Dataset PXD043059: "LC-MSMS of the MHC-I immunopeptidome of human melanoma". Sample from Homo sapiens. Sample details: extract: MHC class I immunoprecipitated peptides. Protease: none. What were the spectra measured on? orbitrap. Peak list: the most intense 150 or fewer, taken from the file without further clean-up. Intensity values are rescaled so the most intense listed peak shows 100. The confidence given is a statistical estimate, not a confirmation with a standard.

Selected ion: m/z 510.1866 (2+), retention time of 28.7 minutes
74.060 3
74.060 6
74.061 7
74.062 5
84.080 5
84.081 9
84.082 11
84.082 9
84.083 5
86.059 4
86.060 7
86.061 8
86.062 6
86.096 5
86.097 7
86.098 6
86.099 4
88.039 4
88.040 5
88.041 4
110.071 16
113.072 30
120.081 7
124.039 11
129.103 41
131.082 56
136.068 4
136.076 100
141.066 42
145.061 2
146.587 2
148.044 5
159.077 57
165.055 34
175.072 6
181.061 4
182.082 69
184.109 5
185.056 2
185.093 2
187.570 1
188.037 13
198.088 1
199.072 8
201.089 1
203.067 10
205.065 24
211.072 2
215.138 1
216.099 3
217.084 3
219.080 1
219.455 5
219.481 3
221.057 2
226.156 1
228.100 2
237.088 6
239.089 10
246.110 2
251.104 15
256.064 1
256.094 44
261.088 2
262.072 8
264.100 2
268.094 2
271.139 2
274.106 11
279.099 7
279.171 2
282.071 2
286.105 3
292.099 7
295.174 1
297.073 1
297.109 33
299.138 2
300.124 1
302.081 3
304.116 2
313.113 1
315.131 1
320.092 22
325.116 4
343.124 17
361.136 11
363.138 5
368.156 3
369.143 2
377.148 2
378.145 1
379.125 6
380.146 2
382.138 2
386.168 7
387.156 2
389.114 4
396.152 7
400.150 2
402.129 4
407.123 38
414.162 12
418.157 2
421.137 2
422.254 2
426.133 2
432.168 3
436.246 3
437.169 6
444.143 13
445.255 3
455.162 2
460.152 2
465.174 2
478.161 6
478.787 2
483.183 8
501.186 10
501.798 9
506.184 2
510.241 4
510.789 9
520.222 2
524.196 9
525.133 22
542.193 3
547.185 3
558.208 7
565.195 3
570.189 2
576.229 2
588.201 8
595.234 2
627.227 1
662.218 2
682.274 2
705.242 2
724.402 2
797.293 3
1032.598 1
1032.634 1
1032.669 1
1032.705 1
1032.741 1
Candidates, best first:
1. GTDSASGM[Oxidation]DY: 99%
Modifications: oxidation on M8
Chemical formula: C39H58N10O20S
Theoretical neutral mass: 1018.3550 Da
Bonds covered: 7 of 9
Stretches of unproven order: G1-T2, S6-G7
Ions assigned:
- 74.060: imm T
- 88.039: imm D
- 131.082: a2+
- 136.076: imm Y
- 141.066: b2-H2O+
- 145.061: int SG
- 159.077: b2+
- 175.072: int DS-CO
- 182.082: y1+
- 185.056: int DS-H2O
- 198.088: int ASG-H2O
- 199.072: int TD-H2O
- 203.067: int DS
- 205.065: int GM[Oxidation]
- 216.099: int ASG
- 217.084: int TD
- 246.110: a3+
- 256.094: b3-H2O+
- 274.106: b3+
- 279.099: y2-H2O+
- 286.105: int TDS-H2O
- 292.099: int SGM[Oxidation]
- 297.109: y2+
- 304.116: int TDS
- 320.092: int GM[Oxidation]D
- 343.124: b4-H2O+
- 361.136: b4+
- 380.146: y3-CH4SO+
- 407.123: int SGM[Oxidation]D
- 414.162: b5-H2O+
- 426.133: y3-H2O+
- 432.168: b5+
- 437.169: y4-CH4SO+
- 444.143: y3+
- 501.186: p-H2O++
- 524.196: y5-CH4SO+
- 558.208: b7-H2O+
- 570.189: y5-H2O+
- 576.229: b7+
- 588.201: y5+
- 595.234: y6-CH4SO+
- 682.274: y7-CH4SO+
- 705.242: b8-H2O+
- 797.293: y8-CH4SO+